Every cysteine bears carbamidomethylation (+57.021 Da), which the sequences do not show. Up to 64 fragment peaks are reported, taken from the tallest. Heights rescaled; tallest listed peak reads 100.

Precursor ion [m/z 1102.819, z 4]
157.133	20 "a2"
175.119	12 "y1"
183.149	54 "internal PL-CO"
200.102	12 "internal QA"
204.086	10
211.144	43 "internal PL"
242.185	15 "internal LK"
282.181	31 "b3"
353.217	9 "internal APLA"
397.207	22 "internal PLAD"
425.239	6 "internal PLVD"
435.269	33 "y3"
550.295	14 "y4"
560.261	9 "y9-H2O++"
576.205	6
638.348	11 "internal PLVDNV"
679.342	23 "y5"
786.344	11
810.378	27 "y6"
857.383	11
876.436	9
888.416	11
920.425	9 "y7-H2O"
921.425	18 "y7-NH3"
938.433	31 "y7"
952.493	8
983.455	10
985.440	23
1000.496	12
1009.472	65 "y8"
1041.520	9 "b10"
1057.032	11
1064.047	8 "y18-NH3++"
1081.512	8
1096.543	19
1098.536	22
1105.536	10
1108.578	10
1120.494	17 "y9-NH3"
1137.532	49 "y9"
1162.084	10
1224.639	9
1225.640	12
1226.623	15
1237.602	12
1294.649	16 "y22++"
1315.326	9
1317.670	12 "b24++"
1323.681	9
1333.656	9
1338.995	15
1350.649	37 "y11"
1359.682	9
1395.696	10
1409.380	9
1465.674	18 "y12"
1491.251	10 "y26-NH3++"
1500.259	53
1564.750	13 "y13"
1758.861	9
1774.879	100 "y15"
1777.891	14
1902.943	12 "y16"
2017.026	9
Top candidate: LAPLADNM[Oxidation]QAQLKPLAENMQAQLKPLVDNVQAQMEDLFR [medium]; else LAPLADNMQAQLKPLAENM[Oxidation]QAQLKPLVDNVQAQMEDLFR [very low]
The site of the modification is ambiguous.
Protein: Type-4 ice-structuring protein (AFP4, B5X6Y1)
Species: Salmo salar

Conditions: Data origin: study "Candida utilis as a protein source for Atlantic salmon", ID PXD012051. The sample analysed here came from Salmo salar. The sample: material: blood plasma. Proteins were proteolysed with trypsin. The instrument in this experiment was Q Exactive.